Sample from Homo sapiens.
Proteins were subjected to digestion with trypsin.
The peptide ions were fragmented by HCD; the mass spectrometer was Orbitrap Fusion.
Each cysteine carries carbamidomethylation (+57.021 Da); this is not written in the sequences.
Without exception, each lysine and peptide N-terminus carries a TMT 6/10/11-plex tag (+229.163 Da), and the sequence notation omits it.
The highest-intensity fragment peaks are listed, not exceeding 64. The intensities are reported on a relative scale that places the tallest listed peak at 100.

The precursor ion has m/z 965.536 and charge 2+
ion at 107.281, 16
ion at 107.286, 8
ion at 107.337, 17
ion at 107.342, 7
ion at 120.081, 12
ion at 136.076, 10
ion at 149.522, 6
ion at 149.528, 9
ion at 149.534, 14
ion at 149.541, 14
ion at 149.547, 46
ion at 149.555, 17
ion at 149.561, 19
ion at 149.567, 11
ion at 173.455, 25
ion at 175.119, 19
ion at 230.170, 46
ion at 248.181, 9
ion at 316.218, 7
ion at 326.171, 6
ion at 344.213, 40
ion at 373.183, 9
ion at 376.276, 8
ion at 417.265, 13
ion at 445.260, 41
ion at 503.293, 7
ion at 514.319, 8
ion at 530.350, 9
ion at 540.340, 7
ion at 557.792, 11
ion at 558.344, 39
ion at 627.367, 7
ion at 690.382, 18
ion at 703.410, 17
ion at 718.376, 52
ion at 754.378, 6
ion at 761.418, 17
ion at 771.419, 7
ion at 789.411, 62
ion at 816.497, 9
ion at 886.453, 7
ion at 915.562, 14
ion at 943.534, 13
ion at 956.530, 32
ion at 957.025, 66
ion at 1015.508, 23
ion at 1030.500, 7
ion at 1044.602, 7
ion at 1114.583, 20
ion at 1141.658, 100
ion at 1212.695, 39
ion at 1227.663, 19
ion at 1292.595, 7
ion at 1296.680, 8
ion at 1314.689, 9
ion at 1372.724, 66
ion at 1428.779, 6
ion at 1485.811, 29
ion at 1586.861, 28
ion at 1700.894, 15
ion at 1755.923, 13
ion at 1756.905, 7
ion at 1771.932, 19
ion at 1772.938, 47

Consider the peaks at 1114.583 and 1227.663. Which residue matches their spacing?
Observed 113.080, residue mass 113.084, matched to leucine or isoleucine (L/I).

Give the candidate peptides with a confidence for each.
NTLCAPEVISLINTR (prob. 99%)

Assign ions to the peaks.
175.119 -> y1, 230.170 -> whole tag, 316.218 -> a1, 326.171 -> int PEV, 344.213 -> b1, 373.183 -> y3-NH3, 417.265 -> a2, 445.260 -> b2, 503.293 -> y4, 530.350 -> a3, 558.344 -> b3, 690.382 -> a4, 703.410 -> y6, 718.376 -> b4, 761.418 -> a5, 789.411 -> b5, 816.497 -> y7, 915.562 -> y8, 956.530 -> precursor-H2O^2, 957.025 -> precursor-NH3^2, 1015.508 -> b7, 1044.602 -> y9, 1114.583 -> b8, 1141.658 -> y10, 1212.695 -> y11, 1227.663 -> b9, 1296.680 -> b10-H2O, 1314.689 -> b10, 1372.724 -> y12, 1485.811 -> y13, 1586.861 -> y14

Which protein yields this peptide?
FAS-associated factor 2 (FAF2, Q96CS3), residues 191 to 205.

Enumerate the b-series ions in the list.
b1, b2, b3, b4, b5, b7, b8, b9 and b10.

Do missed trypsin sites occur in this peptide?
Zero missed sites.